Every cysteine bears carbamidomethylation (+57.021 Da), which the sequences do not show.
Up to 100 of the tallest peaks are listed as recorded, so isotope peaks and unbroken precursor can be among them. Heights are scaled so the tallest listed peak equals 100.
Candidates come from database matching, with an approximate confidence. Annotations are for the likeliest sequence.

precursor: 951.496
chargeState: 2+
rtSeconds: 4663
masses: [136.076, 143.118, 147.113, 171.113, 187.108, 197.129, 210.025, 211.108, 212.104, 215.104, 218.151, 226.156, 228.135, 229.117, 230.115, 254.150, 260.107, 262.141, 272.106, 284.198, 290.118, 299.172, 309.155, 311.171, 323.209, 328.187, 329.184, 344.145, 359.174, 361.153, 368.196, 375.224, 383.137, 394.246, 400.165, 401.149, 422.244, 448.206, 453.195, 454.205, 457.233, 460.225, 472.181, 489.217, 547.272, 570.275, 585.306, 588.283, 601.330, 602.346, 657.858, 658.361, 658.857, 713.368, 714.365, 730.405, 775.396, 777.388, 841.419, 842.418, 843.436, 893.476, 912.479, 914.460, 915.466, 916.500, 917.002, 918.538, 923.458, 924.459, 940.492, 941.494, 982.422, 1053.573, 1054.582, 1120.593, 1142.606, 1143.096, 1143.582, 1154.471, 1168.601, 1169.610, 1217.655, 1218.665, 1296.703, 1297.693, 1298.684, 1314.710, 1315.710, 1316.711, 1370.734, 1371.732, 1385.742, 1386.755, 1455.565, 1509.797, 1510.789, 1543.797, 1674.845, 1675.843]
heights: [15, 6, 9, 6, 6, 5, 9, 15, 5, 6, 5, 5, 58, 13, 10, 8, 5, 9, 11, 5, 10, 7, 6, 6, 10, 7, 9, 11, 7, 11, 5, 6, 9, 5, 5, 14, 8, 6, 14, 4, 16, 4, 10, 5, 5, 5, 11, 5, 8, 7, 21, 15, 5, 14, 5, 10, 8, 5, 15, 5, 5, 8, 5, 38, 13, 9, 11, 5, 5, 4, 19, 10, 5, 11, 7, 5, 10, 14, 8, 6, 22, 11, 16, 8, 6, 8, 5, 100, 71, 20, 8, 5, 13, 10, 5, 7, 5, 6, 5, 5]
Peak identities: 136.076 -> imm Y, 147.113 -> y1, 211.108 -> b2-17, 212.104 -> SAA-18 internal, 228.135 -> b2, 230.115 -> SAA internal, 262.141 -> y2, 272.106 -> MSA-18 internal, 290.118 -> MSA internal, 309.155 -> PPN internal, 328.187 -> VID internal, 359.174 -> b3, 361.153 -> MSAA internal, 375.224 -> y3, 422.244 -> PPNL internal, 570.275 -> b6-18, 585.306 -> PPNLY internal, 588.283 -> b6, 602.346 -> y5, 657.858 -> y11^2+, 658.361 -> y11^2+ isotope, 658.857 -> y11^2+ 2nd isotope, 730.405 -> y6, 893.476 -> y7, 1120.593 -> y9, 1217.655 -> y10, 1218.665 -> y10 isotope, 1296.703 -> y11-18, 1297.693 -> y11-17, 1314.710 -> y11, 1315.710 -> y11 isotope, 1316.711 -> y11 2nd isotope, 1385.742 -> y12, 1386.755 -> y12 isotope, 1543.797 -> y14, 1674.845 -> y15, 1675.843 -> y15 isotope
Peptide call: VQMSAAPPNLYQQVIDK 0.99
Modified residues: none
Theoretical neutral mass: 1900.9717 Da
Backbone bonds with an ion: 12 of 16
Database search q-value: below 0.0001

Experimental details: Taxonomy: Toxoplasma gondii RH. enzyme=trypsin. Source instrument: Q Exactive.